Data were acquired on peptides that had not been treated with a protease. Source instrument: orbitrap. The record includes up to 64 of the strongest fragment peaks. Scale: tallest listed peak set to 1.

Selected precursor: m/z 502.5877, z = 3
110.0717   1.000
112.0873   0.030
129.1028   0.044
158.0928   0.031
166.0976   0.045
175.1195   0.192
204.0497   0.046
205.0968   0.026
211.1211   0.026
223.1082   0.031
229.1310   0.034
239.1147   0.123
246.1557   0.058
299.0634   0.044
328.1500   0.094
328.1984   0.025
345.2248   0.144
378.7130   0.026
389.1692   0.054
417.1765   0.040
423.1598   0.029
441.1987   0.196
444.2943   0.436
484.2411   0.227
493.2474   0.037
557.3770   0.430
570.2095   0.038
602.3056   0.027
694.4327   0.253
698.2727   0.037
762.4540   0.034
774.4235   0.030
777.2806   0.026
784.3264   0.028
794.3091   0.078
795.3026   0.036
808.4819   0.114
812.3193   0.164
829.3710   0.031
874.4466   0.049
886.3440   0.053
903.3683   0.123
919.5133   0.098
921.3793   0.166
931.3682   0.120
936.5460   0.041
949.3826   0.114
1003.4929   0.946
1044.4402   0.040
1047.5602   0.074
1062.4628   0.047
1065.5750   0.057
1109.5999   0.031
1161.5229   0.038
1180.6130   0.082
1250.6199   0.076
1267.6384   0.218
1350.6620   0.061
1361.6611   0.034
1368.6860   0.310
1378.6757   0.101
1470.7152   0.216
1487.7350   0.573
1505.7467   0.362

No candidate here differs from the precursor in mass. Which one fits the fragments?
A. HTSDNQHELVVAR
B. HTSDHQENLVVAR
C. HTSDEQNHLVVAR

C (HTSDEQNHLVVAR).

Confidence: almost certain
Peak identities:
Imm-H	110.0717
y4	444.2943
y5	557.3770
precursor	1505.7467
y12	1368.6860
y6	694.4327
y11	1267.6384
y1	175.1195
a8	921.3793
b7	812.3193
y3	345.2248
b2	239.1147
b8-H2O	931.3682
b8	949.3826
y7	808.4819
y8-NH3	919.5133
y10	1180.6130
b7-H2O	794.3091
y11-NH3	1250.6199
y9-H2O	1047.5602
y12-H2O	1350.6620
y2	246.1557
y9	1065.5750
b9	1062.4628
y8	936.5460
b9-H2O	1044.4402
b5	570.2095
b10	1161.5229
b6	698.2727
b7-NH3	795.3026
y2-NH3	229.1310
y1-NH3	158.0928
Imm-R-NH3	112.0873
b4-H2O	423.1598
a7	784.3264
a2	211.1211
y3-NH3	328.1984